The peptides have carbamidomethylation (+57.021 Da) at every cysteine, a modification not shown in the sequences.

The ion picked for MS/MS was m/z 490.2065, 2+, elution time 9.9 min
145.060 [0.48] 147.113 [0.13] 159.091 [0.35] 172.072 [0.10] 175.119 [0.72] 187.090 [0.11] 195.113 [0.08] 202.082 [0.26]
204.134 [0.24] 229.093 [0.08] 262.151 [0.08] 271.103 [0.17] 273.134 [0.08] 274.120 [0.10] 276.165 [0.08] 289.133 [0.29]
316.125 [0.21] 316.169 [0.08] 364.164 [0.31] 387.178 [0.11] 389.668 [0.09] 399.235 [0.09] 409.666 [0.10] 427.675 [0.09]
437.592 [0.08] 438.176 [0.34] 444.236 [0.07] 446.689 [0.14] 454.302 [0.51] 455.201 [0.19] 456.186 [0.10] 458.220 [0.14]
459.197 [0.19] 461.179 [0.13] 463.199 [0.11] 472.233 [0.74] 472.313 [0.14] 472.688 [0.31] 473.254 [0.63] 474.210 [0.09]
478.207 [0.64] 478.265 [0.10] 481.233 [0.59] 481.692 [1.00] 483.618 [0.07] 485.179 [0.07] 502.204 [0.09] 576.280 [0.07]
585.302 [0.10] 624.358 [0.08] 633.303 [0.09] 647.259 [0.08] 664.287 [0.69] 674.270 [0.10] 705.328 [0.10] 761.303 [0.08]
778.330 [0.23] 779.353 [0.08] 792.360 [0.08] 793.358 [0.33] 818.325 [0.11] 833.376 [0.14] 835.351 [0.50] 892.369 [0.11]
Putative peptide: SGGNWNCGK
Confidence: 99%
Mass error: +0.7 ppm
Intensity explained: 48%
Cleavages seen: 8 of 8
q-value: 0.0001
Protein: 3-methyl-2-oxobutanoate dehydrogenase (2-methylpropanoyl-transferring) (TGME49_314400, A0A125YX31)
Measured neutral mass: 978.398 Da
Residues whose order the peaks leave open: none
Fragment assignments:
145.06,b2
147.11,y1
159.09,immonium W
172.07,internal-GN
202.08,b3
204.13,y2
229.09,internal-GGN
316.13,b4
364.16,y3
389.67,y6^2+
409.67,y7-NH3^2+
438.18,y8-NH3^2+
446.69,y8^2+
461.18,y4-NH3
474.21,a5
478.21,y4
481.69,prec-NH3^2+
485.18,b5-NH3
502.20,b5
647.26,y5-NH3
664.29,y5
761.30,y6-NH3
778.33,y6
818.33,y7-NH3
835.35,y7
892.37,y8

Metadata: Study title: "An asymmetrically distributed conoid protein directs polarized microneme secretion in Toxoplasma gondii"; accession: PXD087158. Species of origin: Toxoplasma gondii ME49. Experimental condition: extract: streptavidin enrichment of biotinylated proteins, in-gel tryptic digest. Digestion: trypsin.